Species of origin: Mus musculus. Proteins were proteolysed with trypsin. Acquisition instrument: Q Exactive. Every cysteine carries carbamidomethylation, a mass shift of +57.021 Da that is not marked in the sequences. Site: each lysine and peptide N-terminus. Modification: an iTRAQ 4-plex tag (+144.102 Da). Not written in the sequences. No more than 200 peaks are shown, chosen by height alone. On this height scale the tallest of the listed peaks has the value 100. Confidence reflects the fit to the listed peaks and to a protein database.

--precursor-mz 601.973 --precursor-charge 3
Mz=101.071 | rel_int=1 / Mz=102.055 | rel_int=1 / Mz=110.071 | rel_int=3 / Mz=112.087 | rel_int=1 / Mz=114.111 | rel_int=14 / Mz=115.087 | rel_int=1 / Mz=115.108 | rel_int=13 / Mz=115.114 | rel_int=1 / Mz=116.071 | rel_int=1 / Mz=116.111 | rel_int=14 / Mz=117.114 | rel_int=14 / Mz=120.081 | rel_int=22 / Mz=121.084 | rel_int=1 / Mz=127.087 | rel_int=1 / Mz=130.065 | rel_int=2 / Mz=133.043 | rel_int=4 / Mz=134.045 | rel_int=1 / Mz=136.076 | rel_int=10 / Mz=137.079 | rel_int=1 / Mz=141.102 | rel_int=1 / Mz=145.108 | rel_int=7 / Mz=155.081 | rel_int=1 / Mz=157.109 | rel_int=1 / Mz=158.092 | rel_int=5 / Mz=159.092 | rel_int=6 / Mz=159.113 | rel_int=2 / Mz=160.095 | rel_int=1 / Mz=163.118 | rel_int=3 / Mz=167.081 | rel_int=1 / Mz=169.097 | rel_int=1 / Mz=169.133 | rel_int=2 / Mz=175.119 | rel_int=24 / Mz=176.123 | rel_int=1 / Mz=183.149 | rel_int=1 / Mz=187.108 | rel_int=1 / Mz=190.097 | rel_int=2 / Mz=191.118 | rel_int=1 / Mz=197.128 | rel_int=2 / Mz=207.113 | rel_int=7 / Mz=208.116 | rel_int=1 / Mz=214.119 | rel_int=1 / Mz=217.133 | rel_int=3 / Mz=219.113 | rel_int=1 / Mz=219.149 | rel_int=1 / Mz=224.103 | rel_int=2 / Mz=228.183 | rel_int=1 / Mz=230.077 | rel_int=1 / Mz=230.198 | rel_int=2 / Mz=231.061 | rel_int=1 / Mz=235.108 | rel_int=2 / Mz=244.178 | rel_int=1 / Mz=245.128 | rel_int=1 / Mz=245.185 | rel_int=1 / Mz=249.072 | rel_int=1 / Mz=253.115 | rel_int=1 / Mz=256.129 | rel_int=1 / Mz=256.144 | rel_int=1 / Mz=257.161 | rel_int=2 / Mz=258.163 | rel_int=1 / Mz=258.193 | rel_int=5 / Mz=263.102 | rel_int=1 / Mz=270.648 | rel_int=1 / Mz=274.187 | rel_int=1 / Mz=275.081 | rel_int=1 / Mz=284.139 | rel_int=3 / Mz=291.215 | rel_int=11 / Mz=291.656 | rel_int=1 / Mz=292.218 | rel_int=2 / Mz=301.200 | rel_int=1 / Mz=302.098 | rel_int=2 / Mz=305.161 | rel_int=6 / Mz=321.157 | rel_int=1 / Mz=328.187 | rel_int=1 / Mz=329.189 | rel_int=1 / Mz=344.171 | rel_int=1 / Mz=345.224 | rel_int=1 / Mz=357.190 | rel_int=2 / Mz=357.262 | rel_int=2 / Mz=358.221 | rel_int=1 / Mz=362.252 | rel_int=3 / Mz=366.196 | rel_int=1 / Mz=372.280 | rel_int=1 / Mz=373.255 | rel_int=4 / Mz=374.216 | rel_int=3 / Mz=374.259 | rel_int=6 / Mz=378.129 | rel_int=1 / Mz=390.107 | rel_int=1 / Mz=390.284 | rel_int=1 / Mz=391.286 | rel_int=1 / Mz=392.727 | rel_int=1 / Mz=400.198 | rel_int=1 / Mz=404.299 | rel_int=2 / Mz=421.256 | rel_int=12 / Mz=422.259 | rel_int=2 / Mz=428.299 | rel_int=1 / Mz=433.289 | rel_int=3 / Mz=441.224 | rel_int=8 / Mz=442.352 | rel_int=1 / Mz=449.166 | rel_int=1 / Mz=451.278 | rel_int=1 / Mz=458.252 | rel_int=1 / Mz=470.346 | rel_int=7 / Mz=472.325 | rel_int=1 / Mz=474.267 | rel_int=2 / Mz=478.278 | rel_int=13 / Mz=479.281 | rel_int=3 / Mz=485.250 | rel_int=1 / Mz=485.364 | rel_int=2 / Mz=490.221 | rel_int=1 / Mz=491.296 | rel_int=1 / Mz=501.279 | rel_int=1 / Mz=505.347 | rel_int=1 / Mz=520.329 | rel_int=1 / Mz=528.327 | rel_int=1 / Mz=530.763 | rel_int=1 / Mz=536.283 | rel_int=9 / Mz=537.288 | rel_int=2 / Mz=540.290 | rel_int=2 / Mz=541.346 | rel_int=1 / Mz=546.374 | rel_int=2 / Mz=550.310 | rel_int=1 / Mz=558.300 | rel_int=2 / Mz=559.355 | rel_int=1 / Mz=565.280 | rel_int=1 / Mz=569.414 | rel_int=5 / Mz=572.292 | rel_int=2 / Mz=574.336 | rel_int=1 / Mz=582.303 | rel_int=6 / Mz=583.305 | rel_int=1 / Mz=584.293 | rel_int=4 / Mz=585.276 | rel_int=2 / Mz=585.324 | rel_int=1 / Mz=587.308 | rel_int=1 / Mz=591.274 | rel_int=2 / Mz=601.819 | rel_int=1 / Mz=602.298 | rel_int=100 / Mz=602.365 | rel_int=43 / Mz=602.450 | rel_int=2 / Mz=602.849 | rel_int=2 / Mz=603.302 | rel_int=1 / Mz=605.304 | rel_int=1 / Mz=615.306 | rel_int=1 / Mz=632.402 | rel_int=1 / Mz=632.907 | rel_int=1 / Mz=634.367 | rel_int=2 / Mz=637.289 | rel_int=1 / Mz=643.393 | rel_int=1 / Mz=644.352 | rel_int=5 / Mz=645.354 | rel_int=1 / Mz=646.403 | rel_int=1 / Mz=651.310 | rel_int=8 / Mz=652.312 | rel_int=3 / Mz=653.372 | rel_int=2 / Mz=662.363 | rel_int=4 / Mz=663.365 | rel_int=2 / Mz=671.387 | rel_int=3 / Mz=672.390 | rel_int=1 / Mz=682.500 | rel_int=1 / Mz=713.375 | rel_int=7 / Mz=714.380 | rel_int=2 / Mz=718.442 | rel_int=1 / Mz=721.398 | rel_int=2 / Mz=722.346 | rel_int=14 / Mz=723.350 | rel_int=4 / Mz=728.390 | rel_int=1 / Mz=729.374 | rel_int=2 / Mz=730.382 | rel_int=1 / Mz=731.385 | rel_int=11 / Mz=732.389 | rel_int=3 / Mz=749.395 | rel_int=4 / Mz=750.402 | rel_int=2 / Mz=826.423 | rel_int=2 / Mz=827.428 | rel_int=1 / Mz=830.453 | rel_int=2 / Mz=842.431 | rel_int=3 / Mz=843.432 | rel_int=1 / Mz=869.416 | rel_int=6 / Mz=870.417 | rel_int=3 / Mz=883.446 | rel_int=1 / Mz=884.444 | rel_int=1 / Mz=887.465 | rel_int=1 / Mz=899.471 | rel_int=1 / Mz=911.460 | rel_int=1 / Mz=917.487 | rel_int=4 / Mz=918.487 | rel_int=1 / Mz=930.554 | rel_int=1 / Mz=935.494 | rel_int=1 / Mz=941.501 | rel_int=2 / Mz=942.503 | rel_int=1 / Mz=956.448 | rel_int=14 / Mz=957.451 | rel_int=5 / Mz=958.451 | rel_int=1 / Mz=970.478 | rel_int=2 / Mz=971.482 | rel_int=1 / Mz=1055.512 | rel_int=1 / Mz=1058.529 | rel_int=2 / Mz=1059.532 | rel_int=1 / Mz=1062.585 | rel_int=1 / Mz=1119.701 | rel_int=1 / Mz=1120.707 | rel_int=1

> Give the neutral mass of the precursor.
Multiplying (m/z − 1.00728) by 3 gives a neutral mass of 1802.897 Da.

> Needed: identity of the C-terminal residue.
R = arginine.

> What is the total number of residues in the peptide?
Its length is 15 residues.

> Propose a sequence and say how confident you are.
LYGPSSVSFADDFVR - almost certain

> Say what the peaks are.
immonium R-NH3 = 112.087, reporter = 114.111, reporter = 115.108, reporter = 115.114, reporter = 116.111, reporter = 117.114, immonium F = 120.081, immonium F isotope = 121.084, internal GP-CO = 127.087, immonium Y = 136.076, immonium Y isotope = 137.079, intact tag = 145.108, internal GP = 155.081, y1-H2O = 157.109, y1-NH3 = 158.092, internal SV-CO = 159.113, internal SV-H2O = 169.097, y1 = 175.119, y1 isotope = 176.123, internal SV = 187.108, internal FA-CO = 191.118, internal SF-CO = 207.113, internal SF-CO isotope = 208.116, internal FA = 219.113, a1 = 230.198, internal DD = 231.061, internal SF = 235.108, y2-NH3 = 257.161, b1 = 258.193, internal DF = 263.102, y2 = 274.187, internal ADD = 302.098, internal DDF = 378.129, b2 = 421.256, b2 isotope = 422.259, internal FADD = 449.166, b3 = 478.278, b3 isotope = 479.281, y4 = 536.283, y4 isotope = 537.288, a5 = 634.367, b5-H2O = 644.352, b5-H2O isotope = 645.354, y5 = 651.310, y5 isotope = 652.312, b5 = 662.363, b5 isotope = 663.365, a6 = 721.398, y6 = 722.346, y6 isotope = 723.350, b6-H2O = 731.385, b6-H2O isotope = 732.389, b6 = 749.395, b6 isotope = 750.402, b7-H2O = 830.453, y7 = 869.416, y7 isotope = 870.417, b8-H2O = 917.487, b8-H2O isotope = 918.487, b8 = 935.494, y8 = 956.448, y8 isotope = 957.451, y8 2nd isotope = 958.451, y9 = 1055.512

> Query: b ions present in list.
b1, b2, b3, b5, b6 and b8.